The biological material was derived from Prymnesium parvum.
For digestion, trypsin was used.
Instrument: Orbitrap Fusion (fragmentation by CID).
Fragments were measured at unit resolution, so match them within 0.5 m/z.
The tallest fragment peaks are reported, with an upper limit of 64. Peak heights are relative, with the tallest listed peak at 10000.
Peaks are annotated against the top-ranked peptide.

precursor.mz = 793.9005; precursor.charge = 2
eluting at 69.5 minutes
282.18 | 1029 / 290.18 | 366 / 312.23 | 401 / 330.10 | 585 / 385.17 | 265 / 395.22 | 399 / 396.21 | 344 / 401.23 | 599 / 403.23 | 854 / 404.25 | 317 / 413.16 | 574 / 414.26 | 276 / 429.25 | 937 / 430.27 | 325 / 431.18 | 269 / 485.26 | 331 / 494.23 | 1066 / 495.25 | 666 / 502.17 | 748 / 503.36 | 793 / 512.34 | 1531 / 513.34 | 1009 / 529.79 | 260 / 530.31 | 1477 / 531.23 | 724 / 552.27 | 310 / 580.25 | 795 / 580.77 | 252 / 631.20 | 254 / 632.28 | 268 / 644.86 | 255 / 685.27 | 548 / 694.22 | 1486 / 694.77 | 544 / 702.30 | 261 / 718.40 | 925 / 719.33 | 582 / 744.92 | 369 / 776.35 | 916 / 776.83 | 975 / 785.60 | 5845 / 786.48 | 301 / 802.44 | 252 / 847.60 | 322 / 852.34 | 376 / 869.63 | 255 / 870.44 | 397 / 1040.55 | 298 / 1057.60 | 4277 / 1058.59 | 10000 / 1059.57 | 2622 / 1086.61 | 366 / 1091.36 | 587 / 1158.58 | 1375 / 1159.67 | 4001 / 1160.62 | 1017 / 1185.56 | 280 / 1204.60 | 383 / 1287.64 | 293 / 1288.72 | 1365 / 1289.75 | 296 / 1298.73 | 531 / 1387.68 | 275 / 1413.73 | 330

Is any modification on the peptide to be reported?
The answer is no.

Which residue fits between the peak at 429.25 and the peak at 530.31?
gap=101.06; residue=threonine (T); residue mass=101.05

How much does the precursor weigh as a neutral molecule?
1585.786 Da, from (m/z − 1.00728) × 2.

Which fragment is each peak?
290.18  y2 +DR
403.23  y3 +L
718.40  y6 +SEV
395.22  y7^2+ +A
1057.60  y10 +PNG
1158.58  y11 +T
1287.64  y12 +E
694.22  y13^2+ +V
429.25  b4
530.31  b5 +T
385.17  y3-18
485.26  y4-17
1040.55  y10-17
282.18  b3-18
512.34  b5-18
852.34  b9-17
401.23  a4
404.25  y3 iso1
430.27  b4 iso1

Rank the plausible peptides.
* VTVETPNGASEVLDR (firm)